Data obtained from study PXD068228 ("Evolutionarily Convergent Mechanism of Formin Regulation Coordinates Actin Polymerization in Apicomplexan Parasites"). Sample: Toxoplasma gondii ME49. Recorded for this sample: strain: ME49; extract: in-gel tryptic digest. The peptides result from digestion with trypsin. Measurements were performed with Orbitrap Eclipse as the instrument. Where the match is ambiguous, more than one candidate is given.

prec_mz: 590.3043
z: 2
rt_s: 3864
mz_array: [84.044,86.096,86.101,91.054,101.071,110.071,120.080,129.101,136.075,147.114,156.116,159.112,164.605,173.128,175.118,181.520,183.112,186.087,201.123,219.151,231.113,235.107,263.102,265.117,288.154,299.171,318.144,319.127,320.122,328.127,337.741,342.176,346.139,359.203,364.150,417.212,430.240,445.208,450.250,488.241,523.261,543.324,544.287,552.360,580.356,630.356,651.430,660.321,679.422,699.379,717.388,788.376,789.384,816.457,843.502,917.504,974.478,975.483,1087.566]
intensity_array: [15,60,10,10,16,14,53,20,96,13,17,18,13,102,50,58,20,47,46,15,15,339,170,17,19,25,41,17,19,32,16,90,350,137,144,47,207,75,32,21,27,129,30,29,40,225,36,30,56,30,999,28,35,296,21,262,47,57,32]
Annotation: 175.118 is y1 +R, 359.203 is y3 +PS, 430.240 is y4 +A, 543.324 is y5 +L, 630.356 is y6 +S, 717.388 is y7 +S, 816.457 is y8 +V, 917.504 is y9 +T, 263.102 is b2 +DF, 364.150 is b3 +T, 342.176 is y3-NH3, 699.379 is y7-H2O, 450.250 is y9-H2O 2+, 346.139 is b3-H2O, 445.208 is b4-H2O, 235.107 is a2, 173.128 is internal-TV-CO, 183.112 is internal-TV-H2O, 201.123 is internal-TV, 288.154 is internal-TVS, 86.096 is Imm-L/I, 120.080 is Imm-F
Shortlist:
1. DFTVSSLAPSR: 0.99
PTMs: none
Monoisotopic mass: 1178.5932 Da
Explained intensity: 78%
Bond coverage: 8 of 10
Source protein: C2 domain-containing protein (TGME49_203240, S8GE76)